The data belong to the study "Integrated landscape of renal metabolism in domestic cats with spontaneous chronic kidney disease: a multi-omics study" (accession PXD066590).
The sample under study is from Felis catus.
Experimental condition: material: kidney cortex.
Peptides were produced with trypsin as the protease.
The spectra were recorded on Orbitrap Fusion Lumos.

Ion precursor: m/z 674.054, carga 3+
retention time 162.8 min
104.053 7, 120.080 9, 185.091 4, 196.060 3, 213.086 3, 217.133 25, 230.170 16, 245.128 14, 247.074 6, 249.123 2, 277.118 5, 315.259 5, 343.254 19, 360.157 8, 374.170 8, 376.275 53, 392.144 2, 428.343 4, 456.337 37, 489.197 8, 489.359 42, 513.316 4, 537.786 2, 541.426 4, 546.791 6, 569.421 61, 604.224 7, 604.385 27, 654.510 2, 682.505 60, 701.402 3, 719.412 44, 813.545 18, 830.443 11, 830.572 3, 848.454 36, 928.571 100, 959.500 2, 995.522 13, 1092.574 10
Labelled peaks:
376.275 → y1
489.359 → y2
604.385 → y3
719.412 → y4
848.454 → y5
995.522 → y6
1092.574 → y7
546.791 → y7++
343.254 → b1
456.337 → b2
569.421 → b3
682.505 → b4
813.545 → b5
928.571 → b6
701.402 → y4-H2O
830.443 → y5-H2O
537.786 → y7-H2O++
315.259 → a1
428.343 → a2
541.426 → a3
654.510 → a4
185.091 → int DP-CO
213.086 → int DP
217.133 → int PF-CO
245.128 → int PF
247.074 → int MD
249.123 → int FE-CO
277.118 → int FE
360.157 → int LMD
374.170 → int PFE
392.144 → int FED
489.197 → int DPFE
604.224 → int PFEDD
104.053 → immonium M
120.080 → immonium F
230.170 → intact tag
Candidate: [TMT6plex]-LIILMDPFEDDLK[TMT6plex]
How sure: firm, 99%
Formula: C88[13C]8H156N16[15N]2O26S | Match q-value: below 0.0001 | From protein: Long-chain-fatty-acid--CoA ligase (ACSL5, A0ABI7W132) | Location: 261-273